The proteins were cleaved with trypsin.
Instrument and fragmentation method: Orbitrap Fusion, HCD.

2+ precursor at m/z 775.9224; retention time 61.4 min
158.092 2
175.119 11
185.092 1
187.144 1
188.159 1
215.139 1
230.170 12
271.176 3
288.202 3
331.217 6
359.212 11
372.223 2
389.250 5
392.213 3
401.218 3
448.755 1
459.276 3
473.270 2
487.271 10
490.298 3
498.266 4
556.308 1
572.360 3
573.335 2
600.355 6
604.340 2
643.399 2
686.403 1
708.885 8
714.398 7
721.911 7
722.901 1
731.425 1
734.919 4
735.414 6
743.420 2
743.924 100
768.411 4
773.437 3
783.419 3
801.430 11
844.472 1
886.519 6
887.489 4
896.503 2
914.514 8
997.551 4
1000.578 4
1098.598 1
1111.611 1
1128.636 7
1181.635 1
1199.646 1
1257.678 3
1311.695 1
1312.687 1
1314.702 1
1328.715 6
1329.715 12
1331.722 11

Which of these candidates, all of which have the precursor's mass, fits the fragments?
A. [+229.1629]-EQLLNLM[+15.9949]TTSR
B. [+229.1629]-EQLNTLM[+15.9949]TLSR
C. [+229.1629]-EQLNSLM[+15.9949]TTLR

Candidate C, [+229.1629]-EQLNSLM[+15.9949]TTLR.

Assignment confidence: 0.99
Ions assigned: 158.092 [y1-NH3]; 175.119 [y1]; 230.170 [tag ion]; 271.176 [y2-NH3]; 288.202 [y2]; 331.217 [a1]; 359.212 [b1]; 372.223 [y3-NH3]; 389.250 [y3]; 459.276 [a2]; 473.270 [y4-NH3]; 487.271 [b2]; 490.298 [y4]; 572.360 [a3]; 573.335 [y5-CH4SO]; 600.355 [b3]; 686.403 [a4]; 714.398 [b4]; 743.924 [p-CH4SO++]; 773.437 [a5]; 783.419 [b5-H2O]; 801.430 [b5]; 886.519 [a6]; 887.489 [y8-CH4SO]; 896.503 [b6-H2O]; 914.514 [b6]; 997.551 [b7-CH4SO]; 1000.578 [y9-CH4SO]; 1098.598 [b8-CH4SO]; 1128.636 [y10-CH4SO]; 1199.646 [b9-CH4SO]